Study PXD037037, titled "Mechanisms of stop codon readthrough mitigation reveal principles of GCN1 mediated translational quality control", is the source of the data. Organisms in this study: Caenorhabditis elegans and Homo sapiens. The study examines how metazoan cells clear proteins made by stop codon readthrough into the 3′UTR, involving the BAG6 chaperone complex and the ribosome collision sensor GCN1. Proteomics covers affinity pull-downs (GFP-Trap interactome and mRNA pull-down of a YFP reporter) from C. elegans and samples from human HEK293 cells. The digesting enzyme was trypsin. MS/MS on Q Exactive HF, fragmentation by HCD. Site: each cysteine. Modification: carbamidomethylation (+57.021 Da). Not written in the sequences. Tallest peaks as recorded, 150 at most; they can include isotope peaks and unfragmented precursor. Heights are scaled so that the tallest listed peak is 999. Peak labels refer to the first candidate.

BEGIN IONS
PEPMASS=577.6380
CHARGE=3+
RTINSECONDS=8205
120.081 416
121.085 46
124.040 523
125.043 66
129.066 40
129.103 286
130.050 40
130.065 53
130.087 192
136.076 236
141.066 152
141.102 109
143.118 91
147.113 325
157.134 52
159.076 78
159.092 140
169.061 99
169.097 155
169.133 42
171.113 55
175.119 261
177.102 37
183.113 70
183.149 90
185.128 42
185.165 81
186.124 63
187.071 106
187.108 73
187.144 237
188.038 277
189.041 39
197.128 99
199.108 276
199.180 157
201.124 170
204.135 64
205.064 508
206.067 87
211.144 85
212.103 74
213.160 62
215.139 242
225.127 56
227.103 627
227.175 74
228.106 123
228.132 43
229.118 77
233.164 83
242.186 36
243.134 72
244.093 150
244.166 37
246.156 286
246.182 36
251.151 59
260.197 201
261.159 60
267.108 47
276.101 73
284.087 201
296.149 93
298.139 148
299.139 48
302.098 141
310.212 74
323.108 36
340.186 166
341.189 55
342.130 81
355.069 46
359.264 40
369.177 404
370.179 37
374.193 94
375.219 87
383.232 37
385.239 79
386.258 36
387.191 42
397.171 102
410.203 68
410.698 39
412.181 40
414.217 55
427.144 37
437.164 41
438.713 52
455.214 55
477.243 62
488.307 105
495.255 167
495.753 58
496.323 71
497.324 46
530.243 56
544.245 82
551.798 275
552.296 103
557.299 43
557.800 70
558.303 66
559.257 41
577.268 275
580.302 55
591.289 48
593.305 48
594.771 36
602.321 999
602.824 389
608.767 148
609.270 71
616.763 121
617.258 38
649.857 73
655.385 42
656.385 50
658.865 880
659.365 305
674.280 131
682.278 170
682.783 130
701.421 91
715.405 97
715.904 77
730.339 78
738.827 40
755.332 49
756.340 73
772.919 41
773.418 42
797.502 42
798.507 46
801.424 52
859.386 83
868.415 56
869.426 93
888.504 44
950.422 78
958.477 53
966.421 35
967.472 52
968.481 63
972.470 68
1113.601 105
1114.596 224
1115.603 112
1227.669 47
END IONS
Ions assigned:
175.119 y(1) +R
246.156 y(2) +A
374.193 y(6)++
438.713 y(7)++ +E
495.255 y(8)++ +L
551.798 y(9)++ +L
602.321 y(10)++ +T
658.865 y(11)++ +L
715.405 y(12)++ +I
772.919 y(13)++ +D
801.424 y(14)++ +G
187.071 b(2) +EG
302.098 b(3) +D
859.386 y(7)-NH3
972.470 y(8)-NH3
649.857 y(11)-H2O++
169.061 b(2)-H2O
284.087 b(3)-H2O
397.171 b(4)-H2O
159.076 a(2)
495.753 y(8)++ isotope
552.296 y(9)++ isotope
602.824 y(10)++ isotope
659.365 y(11)++ isotope
715.904 y(12)++ isotope
773.418 y(13)++ isotope
Best match: EGDILTLLESEREAR
Confidence: 99%
Mods: none
Calculated mass: 1729.8846 Da
Explained intensity: 28%
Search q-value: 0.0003
Precursor neutral mass: 1729.892 Da
Order not fixed by the main ion series: S10-E13
Likely co-fragmented peptide: GM(ox)APELPEDLYHLVK [z=3] - y(1) 147.113, b(2) 205.064, y(2) 246.182, b(3) 276.101, y(3) 359.264, y(4) 496.323, y(9) 1113.601